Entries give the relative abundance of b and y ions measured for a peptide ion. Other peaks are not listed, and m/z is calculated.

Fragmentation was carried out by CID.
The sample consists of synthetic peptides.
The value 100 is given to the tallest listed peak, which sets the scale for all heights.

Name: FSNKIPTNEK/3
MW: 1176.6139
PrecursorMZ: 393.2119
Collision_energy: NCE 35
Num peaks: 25
138.58 1 y2(2+)
147.11 19 y1
195.60 2 y3(2+)
235.11 14 b2
239.13 2 b4(2+)
246.13 4 y4(2+)
276.16 36 y2
294.65 5 y5(2+)
295.67 3 b5(2+)
344.19 9 b6(2+)
349.15 11 b3
351.20 8 y6(2+)
415.24 7 y7(2+)
451.74 90 b8(2+)
472.26 7 y8(2+)
477.25 3 b4
491.25 5 y4
515.78 93 y9(2+)
516.26 100 b9(2+)
588.30 1 y5
590.33 2 b5
687.38 5 b6
701.38 3 y6
788.43 1 b7
902.47 2 b8

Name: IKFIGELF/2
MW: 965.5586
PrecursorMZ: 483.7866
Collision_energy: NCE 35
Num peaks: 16
166.09 46 y1
242.19 25 b2
279.17 62 y2
280.18 8 b5(2+)
389.25 17 b3
401.25 21 b7(2+)
408.21 12 y3
427.24 8 y7(2+)
465.23 100 y4
502.34 62 b4
559.36 4 b5
578.32 4 y5
688.40 33 b6
725.39 38 y6
801.49 50 b7
853.48 8 y7

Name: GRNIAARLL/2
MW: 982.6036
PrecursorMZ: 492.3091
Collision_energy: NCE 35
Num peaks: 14
214.13 14 b2
245.19 8 y2
328.17 11 b3
370.22 100 b7(2+)
401.29 8 y3
426.76 16 b8(2+)
441.26 8 b4
463.80 8 y8(2+)
472.32 22 y4
512.29 22 b5
543.36 62 y5
583.33 22 b6
656.45 27 y6
770.49 49 y7

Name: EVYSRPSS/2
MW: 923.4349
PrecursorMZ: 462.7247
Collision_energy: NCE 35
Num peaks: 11
229.12 13 b2
290.13 63 y3
348.67 100 y6(2+)
392.18 5 b3
398.20 3 y7(2+)
410.20 3 b7(2+)
446.24 47 y4
479.21 1 b4
533.27 71 y5
635.31 4 b5
696.33 47 y6

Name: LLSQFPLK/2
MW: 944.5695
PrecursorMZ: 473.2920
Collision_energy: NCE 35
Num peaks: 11
227.18 23 b2
314.21 2 b3
357.25 4 y3
360.21 1 y6(2+)
442.27 1 b4
504.32 5 y4
589.33 2 b5
632.38 3 y5
719.41 100 y6
799.47 2 b7
832.49 3 y7

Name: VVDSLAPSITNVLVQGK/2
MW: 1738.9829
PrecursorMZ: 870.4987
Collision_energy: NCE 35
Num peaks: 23
314.17 2 b3
332.19 2 y3
401.20 1 b4
431.26 3 y4
486.30 8 y9(2+)
514.29 5 b5
544.35 4 y5
578.34 2 y11(2+)
585.32 23 b6
613.86 3 y12(2+)
643.41 1 y6
757.46 4 y7
858.50 9 y8
971.59 1 y9
983.54 2 b10
1058.62 2 y10
1155.67 100 y11
1196.65 2 b12
1226.71 29 y12
1309.74 3 b13
1339.79 2 y13
1408.80 5 b14
1536.86 2 b15

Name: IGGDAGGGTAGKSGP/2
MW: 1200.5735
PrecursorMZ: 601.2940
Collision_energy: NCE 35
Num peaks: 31
173.09 4 y2
228.13 3 b3
260.12 13 y3
343.16 24 b4
388.22 12 y4
414.20 13 b5
430.22 2 y11(2+)
445.24 62 y5
471.22 11 b6
471.74 4 b12(2+)
487.73 5 y12(2+)
515.25 4 b13(2+)
516.28 62 y6
528.24 8 b7
543.76 21 b14(2+)
544.75 20 y14(2+)
585.26 6 b8
617.33 21 y7
674.35 31 y8
686.31 11 b9
731.37 47 y9
757.35 16 b10
788.39 100 y10
814.37 5 b11
859.43 49 y11
942.46 48 b12
974.45 8 y12
1029.50 25 b13
1031.48 8 y13
1086.52 52 b14
1088.50 10 y14

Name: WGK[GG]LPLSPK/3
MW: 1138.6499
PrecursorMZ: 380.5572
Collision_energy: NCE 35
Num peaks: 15
147.11 2 y1
244.17 5 y2
271.17 100 y5(2+)
300.17 35 b4(2+)
327.71 2 y6(2+)
331.20 21 y3
348.70 10 b5(2+)
405.24 7 b6(2+)
444.28 13 y4
448.75 4 b7(2+)
477.29 8 y8(2+)
486.25 3 b3
497.28 2 b8(2+)
541.33 69 y5
599.33 24 b4

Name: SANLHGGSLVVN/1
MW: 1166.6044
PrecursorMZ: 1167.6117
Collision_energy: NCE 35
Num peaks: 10
523.26 8 b5
580.28 4 b6
637.31 4 b7
724.34 5 b8
782.42 7 y8
837.42 18 b9
895.50 2 y9
936.49 63 b10
1009.54 3 y10
1035.56 100 b11

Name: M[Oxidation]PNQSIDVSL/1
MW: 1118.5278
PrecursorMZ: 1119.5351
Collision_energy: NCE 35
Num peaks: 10
487.20 9 b4
546.31 2 y5
574.23 7 b5
687.31 20 b6
761.40 14 y7
802.34 34 b7
875.45 16 y8
901.41 100 b8
972.50 3 y9
988.44 34 b9

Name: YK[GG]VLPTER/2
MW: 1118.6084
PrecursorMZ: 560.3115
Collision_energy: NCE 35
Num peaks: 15
175.12 4 y1
251.63 3 y4(2+)
304.16 2 y2
405.21 4 y3
406.21 37 b2
473.26 15 b7(2+)
478.78 14 y7(2+)
502.26 78 y4
505.28 34 b3
615.35 56 y5
618.36 40 b4
714.41 100 y6
715.41 54 b5
816.46 2 b6
945.50 4 b7

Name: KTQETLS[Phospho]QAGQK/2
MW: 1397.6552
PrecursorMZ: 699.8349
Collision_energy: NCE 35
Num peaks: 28
230.15 29 b2
275.17 4 y2
332.19 52 y3
351.20 3 b6(2+)
358.21 14 b3
403.23 62 y4
406.19 1 y7(2+)
434.69 3 b7(2+)
487.25 42 b4
498.72 2 b8(2+)
521.23 2 y9(2+)
531.29 59 y5
534.24 3 b9(2+)
562.75 4 b10(2+)
585.26 12 y10(2+)
588.30 28 b5
626.78 21 b11(2+)
635.79 100 y11(2+)
811.37 17 y7
868.38 3 b7
912.42 54 y8
996.44 8 b8
1041.46 8 y9
1067.48 32 b9
1124.50 12 b10
1169.52 2 y10
1252.56 71 b11
1270.57 38 y11

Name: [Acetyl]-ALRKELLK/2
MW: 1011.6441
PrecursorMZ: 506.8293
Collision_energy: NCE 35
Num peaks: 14
147.11 5 y1
227.14 2 b2
260.20 8 y2
320.69 3 b5(2+)
373.28 10 y3
377.23 16 b6(2+)
383.24 7 b3
433.78 19 b7(2+)
450.31 3 y7(2+)
511.34 6 b4
630.42 3 y5
640.38 35 b5
753.46 36 b6
866.55 100 b7